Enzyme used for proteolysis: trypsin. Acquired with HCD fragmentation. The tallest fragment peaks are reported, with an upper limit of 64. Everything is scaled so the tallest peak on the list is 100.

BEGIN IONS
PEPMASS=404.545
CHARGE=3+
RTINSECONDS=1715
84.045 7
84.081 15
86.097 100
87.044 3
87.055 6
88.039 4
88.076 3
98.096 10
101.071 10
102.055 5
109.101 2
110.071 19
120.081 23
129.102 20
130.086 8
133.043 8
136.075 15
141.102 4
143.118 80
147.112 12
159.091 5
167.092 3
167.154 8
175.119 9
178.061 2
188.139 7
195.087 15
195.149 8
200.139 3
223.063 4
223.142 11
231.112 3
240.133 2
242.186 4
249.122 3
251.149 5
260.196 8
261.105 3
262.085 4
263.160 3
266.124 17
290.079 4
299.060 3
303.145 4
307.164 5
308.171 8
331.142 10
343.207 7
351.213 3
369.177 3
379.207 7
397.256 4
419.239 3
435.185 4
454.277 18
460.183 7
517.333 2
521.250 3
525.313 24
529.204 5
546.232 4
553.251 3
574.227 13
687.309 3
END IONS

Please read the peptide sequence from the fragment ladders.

For the precursor at m/z 404.545 in charge state 3+, the neutral mass is 1210.613 Da.

y ions: C-terminus first, starting mass water plus a proton (19.018):
y1 147.112: +128.094 = K
y2 260.196: +113.084 = L/I
y3 397.256: +137.060 = H
y4 454.277: +57.021 = G
y5 525.313: +71.036 = A
Last y -> MH+ (whole peptide): 686.31 = a gap, not read here

We read the b series from the N-terminus, starting from a proton (1.007):
b 331.142: +330.135 = a gap, not read here
b 460.183: +129.041 = E
b 574.227: +114.044 = N
b 687.309: +113.082 = L/I

Combined: [gap 330.135]ENLAGHLK. These steps give only the mass of each gap. Each L may be isoleucine.

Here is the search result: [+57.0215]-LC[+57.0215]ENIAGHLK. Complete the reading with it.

[+57.0215]-LC[+57.0215] accounts for the 330.135 gap (calc. 330.136).
Its calculated mass is 1210.613 Da, and the precursor gives 1210.613.

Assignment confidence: probable
Fragment assignments: imm L/I at 86.10; a1 at 143.12; y5 at 525.31; y1-H2O at 129.10; imm H at 110.07; y4 at 454.28; int. AGH at 266.12; int. GH at 195.09; imm K-NH3 at 84.08; b4 at 574.23; y1 at 147.11; b2 at 331.14; int. GHL at 308.17; y2 at 260.20; imm C(cam) at 133.04; y1-NH3 at 130.09; imm E-H2O at 84.05; int. IAGH at 379.21; b3 at 460.18; imm N at 87.06; imm E at 102.06; int. HL at 251.15; a2 at 303.15; y2-H2O at 242.19; int. C[+57.0215]E at 290.08; int. C[+57.0215]E-CO at 262.09; y3 at 397.26; a4 at 546.23; y5(2+) at 263.16; b5 at 687.31; int. GH-CO at 167.09